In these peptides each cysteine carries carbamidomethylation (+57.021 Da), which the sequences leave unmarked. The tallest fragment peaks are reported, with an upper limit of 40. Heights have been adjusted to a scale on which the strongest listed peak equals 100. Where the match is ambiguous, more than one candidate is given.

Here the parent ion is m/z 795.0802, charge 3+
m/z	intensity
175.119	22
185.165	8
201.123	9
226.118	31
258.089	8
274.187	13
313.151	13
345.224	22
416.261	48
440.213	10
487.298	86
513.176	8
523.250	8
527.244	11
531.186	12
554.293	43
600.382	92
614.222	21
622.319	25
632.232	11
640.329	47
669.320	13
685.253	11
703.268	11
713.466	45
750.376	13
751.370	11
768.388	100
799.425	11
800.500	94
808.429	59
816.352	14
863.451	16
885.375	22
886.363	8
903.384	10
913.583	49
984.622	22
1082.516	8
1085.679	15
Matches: {"VDPQSLQPCGSETALSLLAAAVR": 0.99}
PTMs: only the fixed ones
Intensity explained: 85%
Bonds covered: 14 of 22
Measured neutral mass: 2382.219 Da
Residues the ladder does not order: V1-Q4, P8-T13
Marked peaks: 175.119 -> y1, 201.123 -> SL internal, 226.118 -> PQ internal, 258.089 -> PC internal, 274.187 -> y2, 313.151 -> PQS internal, 345.224 -> y3, 416.261 -> y4, 440.213 -> b4, 487.298 -> y5, 527.244 -> b5, 531.186 -> PCGSE internal, 554.293 -> PQSLQ internal, 600.382 -> y6, 622.319 -> b6-H2O, 632.232 -> PCGSET internal, 640.329 -> b6, 713.466 -> y7, 750.376 -> b7-H2O, 768.388 -> b7, 799.425 -> y16-H2O^2+, 800.500 -> y8, 808.429 -> y16^2+, 863.451 -> y17-H2O^2+, 913.583 -> y9, 984.622 -> y10

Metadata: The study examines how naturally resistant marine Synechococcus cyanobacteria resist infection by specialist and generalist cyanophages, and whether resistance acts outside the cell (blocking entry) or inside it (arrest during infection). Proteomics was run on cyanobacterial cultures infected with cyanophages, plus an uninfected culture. Experimental condition: organism: Synechococcus; treatment: cyanophage infection. Digested with trypsin. Fragmentation was carried out by HCD, with Q Exactive as the instrument.